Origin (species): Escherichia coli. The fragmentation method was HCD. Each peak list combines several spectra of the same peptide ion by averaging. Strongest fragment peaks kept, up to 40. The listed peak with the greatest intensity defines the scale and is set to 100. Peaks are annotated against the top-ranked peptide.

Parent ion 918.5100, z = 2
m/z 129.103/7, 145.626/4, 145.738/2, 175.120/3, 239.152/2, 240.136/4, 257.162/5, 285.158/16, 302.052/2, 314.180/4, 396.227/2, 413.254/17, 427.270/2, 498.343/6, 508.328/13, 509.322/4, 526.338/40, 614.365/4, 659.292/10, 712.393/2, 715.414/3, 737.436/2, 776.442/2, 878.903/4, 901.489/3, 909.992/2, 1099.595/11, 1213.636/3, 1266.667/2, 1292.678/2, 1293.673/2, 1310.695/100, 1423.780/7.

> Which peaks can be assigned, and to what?
175.120,y1
614.365,y6
715.414,y7
901.489,y8
1099.595,y10
1213.636,y11
1310.695,y12
1423.780,y13
712.393,y13(2+)
776.442,y14(2+)
285.158,b3
413.254,b4
526.338,b5
737.436,b7
1292.678,y12-18
1293.673,y12-17
396.227,b4-17
508.328,b5-18
129.103,a2
257.162,a3
498.343,a5
314.180,internal GQK
427.270,internal GQKI

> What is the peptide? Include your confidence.
#1 VGQKIPNPTWTPTAGIR	99%